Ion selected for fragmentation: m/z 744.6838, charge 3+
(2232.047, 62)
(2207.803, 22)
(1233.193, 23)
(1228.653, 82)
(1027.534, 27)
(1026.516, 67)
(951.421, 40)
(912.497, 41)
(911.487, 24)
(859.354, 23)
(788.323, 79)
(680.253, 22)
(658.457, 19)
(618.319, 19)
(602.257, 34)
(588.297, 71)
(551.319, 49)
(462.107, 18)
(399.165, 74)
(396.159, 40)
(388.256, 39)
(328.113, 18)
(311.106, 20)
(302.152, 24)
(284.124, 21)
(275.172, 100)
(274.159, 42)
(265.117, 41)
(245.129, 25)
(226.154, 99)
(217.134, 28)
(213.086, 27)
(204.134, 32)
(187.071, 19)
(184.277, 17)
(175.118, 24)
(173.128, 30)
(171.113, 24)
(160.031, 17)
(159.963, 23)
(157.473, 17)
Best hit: [+57.0215]-IMNGEADAM[+15.9949]SLDGGFVYIAGK (0.80)
Interpreted peaks: 171.113 (b1), 187.071 (int. GE), 204.134 (y2), 274.159 (a2), 275.172 (y3), 302.152 (b2), 388.256 (y4), 399.165 (b3-NH3), 551.319 (y5), 602.257 (b5), 788.323 (b7), 859.354 (b8), 911.487 (y9), 1026.516 (y10)

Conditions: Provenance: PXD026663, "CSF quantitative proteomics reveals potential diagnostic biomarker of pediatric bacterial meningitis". The specimen is from Homo sapiens. The proteins had been digested by trypsin. The instrument was Q Exactive. Where isotope peaks gave a fragment's charge, it was converted to its singly charged m/z.